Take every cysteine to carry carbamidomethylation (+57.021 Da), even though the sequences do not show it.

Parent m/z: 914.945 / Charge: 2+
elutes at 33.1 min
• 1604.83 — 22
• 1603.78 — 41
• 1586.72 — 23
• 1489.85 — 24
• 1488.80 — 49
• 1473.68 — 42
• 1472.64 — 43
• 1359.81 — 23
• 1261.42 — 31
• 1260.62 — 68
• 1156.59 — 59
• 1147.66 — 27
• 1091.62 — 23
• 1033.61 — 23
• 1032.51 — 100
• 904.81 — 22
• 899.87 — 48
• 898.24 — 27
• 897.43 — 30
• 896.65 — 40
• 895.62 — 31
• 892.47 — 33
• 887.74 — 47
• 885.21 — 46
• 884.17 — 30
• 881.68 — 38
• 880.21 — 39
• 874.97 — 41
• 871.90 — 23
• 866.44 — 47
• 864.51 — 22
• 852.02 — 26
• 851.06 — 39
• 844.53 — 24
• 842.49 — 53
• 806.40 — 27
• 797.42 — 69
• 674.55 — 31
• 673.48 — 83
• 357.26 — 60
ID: KPDEVLDDEDTGSAPLK
Conf.: almost certain, 99%
Other candidates: nothing close
PTMs: none | Theoretical neutral mass: 1827.8738 Da | Bonds covered: 9 of 16 | Source protein: Basigin (BSG, A0A8C0YVS3) | Position in protein: 250-266 | Species: Canis lupus | Residues the ladder does not order: D8-D10, T11-A14, P15-K17
Fragment assignments: y10 = 1032.51, y7 = 673.48, b7 = 797.42, y12 = 1260.62, y3 = 357.26, b10 = 1156.59, y14 = 1488.80, b14 = 1472.64, b14 isotope = 1473.68, y15 = 1603.78, y16^2+ = 851.06, y7 isotope = 674.55, y11 = 1147.66, y14 isotope = 1489.85, y10 isotope = 1033.61, y15-17 = 1586.72, y13 = 1359.81, y15 isotope = 1604.83

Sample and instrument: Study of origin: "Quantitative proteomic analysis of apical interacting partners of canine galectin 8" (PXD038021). Source species: Canis lupus familiaris. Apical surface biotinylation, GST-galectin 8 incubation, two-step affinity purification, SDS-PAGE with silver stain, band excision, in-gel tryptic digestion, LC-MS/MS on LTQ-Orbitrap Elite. Sample conditions: treatment: GST-galectin 8 pull-down; extract: apical biotinylation and two-step affinity purification. The enzyme used for digestion was trypsin. Fragmentation by CID; spectra measured on LTQ Orbitrap Elite. Low-resolution MS/MS; allow 0.5 m/z on fragment masses.